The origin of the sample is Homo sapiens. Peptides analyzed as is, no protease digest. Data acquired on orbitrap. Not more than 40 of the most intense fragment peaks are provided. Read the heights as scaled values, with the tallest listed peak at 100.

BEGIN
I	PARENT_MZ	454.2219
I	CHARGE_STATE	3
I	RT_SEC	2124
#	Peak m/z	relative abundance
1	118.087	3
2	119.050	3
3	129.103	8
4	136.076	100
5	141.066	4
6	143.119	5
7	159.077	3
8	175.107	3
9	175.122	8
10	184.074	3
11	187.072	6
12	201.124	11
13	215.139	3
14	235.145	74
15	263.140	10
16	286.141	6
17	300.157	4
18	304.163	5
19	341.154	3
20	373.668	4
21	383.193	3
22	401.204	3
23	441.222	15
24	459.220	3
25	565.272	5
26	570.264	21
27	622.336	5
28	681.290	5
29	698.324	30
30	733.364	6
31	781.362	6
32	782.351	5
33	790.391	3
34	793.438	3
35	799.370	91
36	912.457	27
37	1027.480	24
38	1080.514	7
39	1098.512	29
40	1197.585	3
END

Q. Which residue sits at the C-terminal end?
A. The residue is arginine (R).

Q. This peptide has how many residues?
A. Number of residues: 11.

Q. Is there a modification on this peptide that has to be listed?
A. No, none to report.

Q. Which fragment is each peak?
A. 136.076 -> imm(Y), 159.077 -> int(AD-CO), 175.122 -> y(1)+, 187.072 -> int(AD), 215.139 -> int(IT), 235.145 -> a(2)+, 263.140 -> b(2)+, 286.141 -> int(VAD), 300.157 -> int(ADI), 304.163 -> y(2)+, 341.154 -> y(5)-NH3++, 401.204 -> int(ADIT), 441.222 -> y(3)+, 570.264 -> y(4)+, 681.290 -> y(5)-NH3+, 698.324 -> y(5)+, 781.362 -> y(6)-H2O+, 782.351 -> y(6)-NH3+, 799.370 -> y(6)+, 912.457 -> y(7)+, 1027.480 -> y(8)+, 1080.514 -> y(9)-H2O+, 1098.512 -> y(9)+, 1197.585 -> y(10)+

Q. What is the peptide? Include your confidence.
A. YVADITQEHER, 0.99

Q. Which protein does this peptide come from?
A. Hippocampus abundant transcript 1 protein (MFSD14A, Q96MC6), residues 146 to 156.